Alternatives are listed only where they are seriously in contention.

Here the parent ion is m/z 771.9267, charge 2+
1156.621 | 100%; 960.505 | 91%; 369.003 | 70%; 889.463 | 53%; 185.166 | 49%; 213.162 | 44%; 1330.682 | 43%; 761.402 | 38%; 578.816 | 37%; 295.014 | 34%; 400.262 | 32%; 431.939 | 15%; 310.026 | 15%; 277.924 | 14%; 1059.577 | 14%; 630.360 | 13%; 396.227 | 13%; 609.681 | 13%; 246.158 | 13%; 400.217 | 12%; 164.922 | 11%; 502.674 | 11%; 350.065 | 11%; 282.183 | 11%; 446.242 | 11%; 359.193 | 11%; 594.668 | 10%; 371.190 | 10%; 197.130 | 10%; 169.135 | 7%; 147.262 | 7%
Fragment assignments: 246.158 y2, 446.242 y4, 630.360 y6, 761.402 y7, 889.463 y8, 960.505 y9, 1059.577 y10, 1156.621 y11, 578.816 y11++, 1330.682 y13, 213.162 b2, 282.183 b3-H2O, 185.166 a2, 169.135 internal PV-CO, 197.130 internal PV, 396.227 internal PVAQ
Interpretation: VLSSPVAQMLAAEAR - very strong, 99%
Modified residues: none
Theoretical neutral mass: 1541.8236 Da
Mass error: +9.9 ppm
Backbone bonds with an ion: 9 of 14
Source protein: Chaperone Ric-8A (RIC8A, Q9NPQ8)
Protein positions: 125-139
Order not shown by the fragments: V1-L2, L10-A11, A12-E13, A14-R15

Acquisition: Organism: Homo sapiens. The data were collected using HCD fragmentation.